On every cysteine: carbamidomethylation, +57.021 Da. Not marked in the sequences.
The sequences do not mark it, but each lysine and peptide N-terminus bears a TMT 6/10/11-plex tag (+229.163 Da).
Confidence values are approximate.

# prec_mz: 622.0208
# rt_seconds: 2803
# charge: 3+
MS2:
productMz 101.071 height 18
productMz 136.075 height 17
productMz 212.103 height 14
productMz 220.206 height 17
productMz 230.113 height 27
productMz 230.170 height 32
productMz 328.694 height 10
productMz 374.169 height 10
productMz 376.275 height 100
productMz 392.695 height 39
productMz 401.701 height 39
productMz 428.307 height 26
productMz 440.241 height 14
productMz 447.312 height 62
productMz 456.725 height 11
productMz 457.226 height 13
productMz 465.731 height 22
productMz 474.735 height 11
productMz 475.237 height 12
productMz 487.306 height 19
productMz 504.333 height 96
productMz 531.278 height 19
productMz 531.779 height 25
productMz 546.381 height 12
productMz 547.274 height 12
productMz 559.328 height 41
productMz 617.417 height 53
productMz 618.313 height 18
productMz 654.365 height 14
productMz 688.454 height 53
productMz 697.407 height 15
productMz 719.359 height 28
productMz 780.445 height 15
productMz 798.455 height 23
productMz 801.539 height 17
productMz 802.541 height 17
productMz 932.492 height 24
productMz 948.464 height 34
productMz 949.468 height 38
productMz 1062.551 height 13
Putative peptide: ESLPFEIDGTVAK
Est. probability: 90%
Modifications: only the fixed ones; Elemental formula: C79[13C]8H140N16[15N]2O26; Calculated monoisotopic mass: 1863.0395 Da; Share of listed intensity explained: 26%; Backbone bonds with an ion: 5 of 12; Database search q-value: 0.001; Measured neutral mass: 1863.041 Da
Identified fragments: {"376.28": "y1", "447.31": "y2", "559.33": "b3", "230.17": "intact tag", "932.49": "b6", "546.38": "y3", "374.17": "internal-PFE"}

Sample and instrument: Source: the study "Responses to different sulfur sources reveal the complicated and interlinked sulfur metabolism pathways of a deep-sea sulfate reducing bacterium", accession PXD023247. Derived from Oceanidesulfovibrio marinus. Conditions of this sample: run type: fraction series; strain: CS1; material: cells. Digestion enzyme: trypsin. Acquired on Q Exactive Plus with HCD.